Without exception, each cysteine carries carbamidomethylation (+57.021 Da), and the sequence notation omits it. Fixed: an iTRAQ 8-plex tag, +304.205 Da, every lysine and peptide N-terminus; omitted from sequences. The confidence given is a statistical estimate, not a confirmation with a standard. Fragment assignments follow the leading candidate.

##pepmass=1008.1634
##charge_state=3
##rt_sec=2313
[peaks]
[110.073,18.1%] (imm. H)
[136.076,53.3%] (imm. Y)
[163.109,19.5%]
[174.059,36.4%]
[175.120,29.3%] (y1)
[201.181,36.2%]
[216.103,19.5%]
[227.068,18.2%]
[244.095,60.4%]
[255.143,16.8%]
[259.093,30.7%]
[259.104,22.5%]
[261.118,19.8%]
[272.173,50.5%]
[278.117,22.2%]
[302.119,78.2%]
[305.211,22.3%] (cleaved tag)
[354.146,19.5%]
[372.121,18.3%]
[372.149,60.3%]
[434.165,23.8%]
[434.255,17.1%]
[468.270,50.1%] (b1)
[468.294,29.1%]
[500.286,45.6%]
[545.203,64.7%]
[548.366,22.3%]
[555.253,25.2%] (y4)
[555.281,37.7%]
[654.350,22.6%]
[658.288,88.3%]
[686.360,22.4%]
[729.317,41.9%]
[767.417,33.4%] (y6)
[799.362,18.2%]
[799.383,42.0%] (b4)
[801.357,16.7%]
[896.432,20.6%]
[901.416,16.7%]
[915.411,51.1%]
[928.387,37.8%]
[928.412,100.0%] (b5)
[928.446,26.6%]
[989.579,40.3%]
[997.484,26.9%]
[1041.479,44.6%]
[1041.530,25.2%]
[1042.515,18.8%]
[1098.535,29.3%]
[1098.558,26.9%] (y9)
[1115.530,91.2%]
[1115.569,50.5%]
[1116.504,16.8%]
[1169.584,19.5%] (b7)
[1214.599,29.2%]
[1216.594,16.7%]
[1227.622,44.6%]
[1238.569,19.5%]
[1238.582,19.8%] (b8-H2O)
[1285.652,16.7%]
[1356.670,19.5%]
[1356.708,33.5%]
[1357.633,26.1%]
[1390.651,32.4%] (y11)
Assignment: YSEDEIQSVYNYETTELVHENR
Probability correct: 0.90
Theoretical neutral mass: 3021.4146 Da
Cleavages seen: 9 of 21
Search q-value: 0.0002
Protein match: inositol-3-phosphate synthase (Ahy_B10g102064, A0A444X1A2)
Location: 15-36
Residues whose order the peaks leave open: S2-D4, I6-Q7, S8-N11, Y12-E13, T14-E16, L17-V18, H19-N21

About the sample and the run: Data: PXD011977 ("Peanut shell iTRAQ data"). The sample originates from Arachis hypogaea. Sample details: run type: fraction series; material: shell; extract: high-pH reversed-phase peptide fraction; itraq channels: mixed treatment conditions. Proteolysis was carried out with trypsin. Instrument for these spectra: TripleTOF 5600.